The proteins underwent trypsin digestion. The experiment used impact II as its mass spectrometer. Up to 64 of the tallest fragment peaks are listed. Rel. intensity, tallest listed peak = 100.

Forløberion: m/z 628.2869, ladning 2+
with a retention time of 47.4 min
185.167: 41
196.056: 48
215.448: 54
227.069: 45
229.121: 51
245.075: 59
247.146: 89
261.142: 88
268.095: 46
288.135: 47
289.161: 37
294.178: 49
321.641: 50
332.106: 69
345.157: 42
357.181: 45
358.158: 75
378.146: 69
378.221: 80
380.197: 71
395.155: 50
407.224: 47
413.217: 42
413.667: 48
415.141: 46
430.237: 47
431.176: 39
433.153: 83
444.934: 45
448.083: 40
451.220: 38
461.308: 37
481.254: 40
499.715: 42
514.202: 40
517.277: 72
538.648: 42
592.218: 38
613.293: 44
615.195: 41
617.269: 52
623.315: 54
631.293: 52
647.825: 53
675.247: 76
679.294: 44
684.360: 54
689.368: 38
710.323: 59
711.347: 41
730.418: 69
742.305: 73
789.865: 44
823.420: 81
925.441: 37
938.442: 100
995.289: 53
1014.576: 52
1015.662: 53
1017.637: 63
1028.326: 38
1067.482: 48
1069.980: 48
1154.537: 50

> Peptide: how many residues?
11 amino acid residues.

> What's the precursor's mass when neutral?
1254.559 Da, calculated as (m/z − 1.00728) × 2.

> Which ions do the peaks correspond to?
y2 294.18, b4-H2O 415.14, b4 433.15, y5 623.32, y6 710.32, y7 823.42, y8 938.44, y9 1067.48, y10 1154.54

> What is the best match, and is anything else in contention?
- TSEDLSDDVFK (confidence 0.99)